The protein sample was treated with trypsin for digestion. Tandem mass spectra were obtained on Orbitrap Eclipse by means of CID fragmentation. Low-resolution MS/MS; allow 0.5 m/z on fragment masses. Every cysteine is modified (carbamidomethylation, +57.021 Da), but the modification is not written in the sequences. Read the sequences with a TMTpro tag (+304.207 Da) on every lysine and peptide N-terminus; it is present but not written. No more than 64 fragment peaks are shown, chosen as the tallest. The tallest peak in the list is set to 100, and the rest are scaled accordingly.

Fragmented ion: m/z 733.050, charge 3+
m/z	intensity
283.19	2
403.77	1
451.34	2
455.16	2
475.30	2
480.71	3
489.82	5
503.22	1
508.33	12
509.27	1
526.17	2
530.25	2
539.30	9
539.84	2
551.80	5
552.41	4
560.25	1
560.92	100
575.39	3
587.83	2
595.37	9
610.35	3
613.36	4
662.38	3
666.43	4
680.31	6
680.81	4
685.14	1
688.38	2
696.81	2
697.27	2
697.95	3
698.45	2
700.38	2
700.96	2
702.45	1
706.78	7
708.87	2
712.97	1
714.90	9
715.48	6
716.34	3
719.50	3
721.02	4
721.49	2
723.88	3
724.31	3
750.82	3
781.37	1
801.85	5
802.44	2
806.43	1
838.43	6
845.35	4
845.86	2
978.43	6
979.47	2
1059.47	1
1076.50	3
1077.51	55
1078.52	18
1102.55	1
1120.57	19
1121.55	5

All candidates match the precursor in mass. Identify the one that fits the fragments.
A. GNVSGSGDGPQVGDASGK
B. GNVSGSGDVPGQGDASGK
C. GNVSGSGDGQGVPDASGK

Choice B, GNVSGSGDVPGQGDASGK. Ion types: b and y; matched: 13 for A, 16 for B and 12 for C.

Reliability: 0.99
What each peak is: 451.34 (y1), 508.33 (y2), 595.37 (y3), 666.43 (y4), 838.43 (y6), 1120.57 (y9), 560.92 (y9^2), 610.35 (y10^2), 575.39 (b3), 662.38 (b4), 719.50 (b5), 978.43 (b8), 1077.51 (b9), 539.30 (b9^2), 680.31 (b12^2), 708.87 (b13^2), 801.85 (b15^2), 551.80 (y9-H2O^2), 509.27 (y2+i), 979.47 (b8+i), 1078.52 (b9+i), 1121.55 (y9+i)